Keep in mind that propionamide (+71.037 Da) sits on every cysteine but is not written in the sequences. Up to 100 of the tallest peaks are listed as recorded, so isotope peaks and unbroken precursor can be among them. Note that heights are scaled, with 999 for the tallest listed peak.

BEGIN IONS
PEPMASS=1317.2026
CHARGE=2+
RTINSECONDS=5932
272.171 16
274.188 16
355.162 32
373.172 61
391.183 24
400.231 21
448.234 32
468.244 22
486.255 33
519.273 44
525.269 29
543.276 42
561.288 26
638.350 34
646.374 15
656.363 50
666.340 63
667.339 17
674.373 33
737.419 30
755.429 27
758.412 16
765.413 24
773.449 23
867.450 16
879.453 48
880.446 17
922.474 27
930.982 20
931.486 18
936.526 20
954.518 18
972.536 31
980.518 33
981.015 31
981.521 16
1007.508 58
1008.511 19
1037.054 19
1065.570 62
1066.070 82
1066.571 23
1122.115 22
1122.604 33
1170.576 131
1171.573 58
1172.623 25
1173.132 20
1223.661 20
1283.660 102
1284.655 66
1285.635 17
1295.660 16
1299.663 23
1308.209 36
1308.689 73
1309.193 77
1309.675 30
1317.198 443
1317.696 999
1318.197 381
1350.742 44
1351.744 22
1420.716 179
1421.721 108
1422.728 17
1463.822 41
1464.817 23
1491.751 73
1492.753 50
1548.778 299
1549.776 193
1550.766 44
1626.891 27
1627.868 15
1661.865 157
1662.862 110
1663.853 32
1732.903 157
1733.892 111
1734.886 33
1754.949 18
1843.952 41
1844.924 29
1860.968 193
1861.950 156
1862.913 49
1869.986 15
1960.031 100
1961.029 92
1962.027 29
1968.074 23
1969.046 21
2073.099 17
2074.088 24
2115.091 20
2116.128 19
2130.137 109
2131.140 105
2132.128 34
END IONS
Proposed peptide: STTTIGLVQALGAHLYQNVFACVR - 99%
Modified residues: only the fixed ones
Formula: C117H189N33O34S
Calculated monoisotopic mass: 2632.3795 Da
Intensity explained: 89%
Protein match: C-1-tetrahydrofolate synthase, cytoplasmic (MTHFD1, P11586)
Protein positions: 387-410
Neutral mass: 2632.391 Da
Residues the ladder does not order: S1-T3, V23-R24
Fragment assignments: y2 = 274.19, b4-H2O = 373.17, b4 = 391.18, y3 = 448.23, b5-H2O = 486.26, y4 = 519.27, b6-H2O = 543.28, b6 = 561.29, a7 = 646.37, b7-H2O = 656.36, y5 = 666.34, y5 iso1 = 667.34, b7 = 674.37, b8-H2O = 755.43, y6 = 765.41, b8 = 773.45, y7 = 879.45, y16-NH3 2+ = 922.47, y16 2+ = 930.98, y16 2+ iso1 = 931.49, b10-H2O = 954.52, b10 = 972.54, y17 2+ = 980.52, y17 2+ iso1 = 981.02, y17 2+ iso2 = 981.52, y8 = 1007.51, y8 iso1 = 1008.51, y18 2+ = 1037.05, y19 2+ = 1065.57, y19 2+ iso1 = 1066.07, y19 2+ iso2 = 1066.57, y20 2+ = 1122.12, y9 = 1170.58, y9 iso1 = 1171.57, y21 2+ = 1172.62, y21 2+ iso1 = 1173.13, y10 = 1283.66, y10 iso1 = 1284.66, parent-H2O 2+ = 1308.21, parent-NH3 2+ = 1308.69, parent-NH3 2+ iso1 = 1309.19, parent 2+ = 1317.20, parent 2+ iso1 = 1317.70, parent 2+ iso2 = 1318.20, b14 = 1350.74, b14 iso1 = 1351.74, y11 = 1420.72, y11 iso1 = 1421.72, y11 iso2 = 1422.73, b15 = 1463.82, b15 iso1 = 1464.82, y12 = 1491.75, y12 iso1 = 1492.75, y13 = 1548.78, y13 iso1 = 1549.78, y13 iso2 = 1550.77, b16 = 1626.89, y14 = 1661.87, y14 iso1 = 1662.86, y14 iso2 = 1663.85, y15 = 1732.90, y15 iso1 = 1733.89, y15 iso2 = 1734.89, b17 = 1754.95, y16-NH3 = 1843.95, y16 = 1860.97, y17 = 1960.03, y17 iso1 = 1961.03, y17 iso2 = 1962.03, b19 = 1968.07, y18 = 2073.10, y18 iso1 = 2074.09, y19 = 2130.14, y19 iso1 = 2131.14, y19 iso2 = 2132.13

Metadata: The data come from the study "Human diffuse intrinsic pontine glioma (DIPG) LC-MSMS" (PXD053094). Taxon: Homo sapiens. Sample details: material: anti-Flag immunoprecipitate from whole-cell lysate; extract: Flag affinity pull-down, SDS-PAGE gel bands. The proteins had been digested by trypsin. Acquisition details: instrument Q Exactive HF, fragmentation HCD.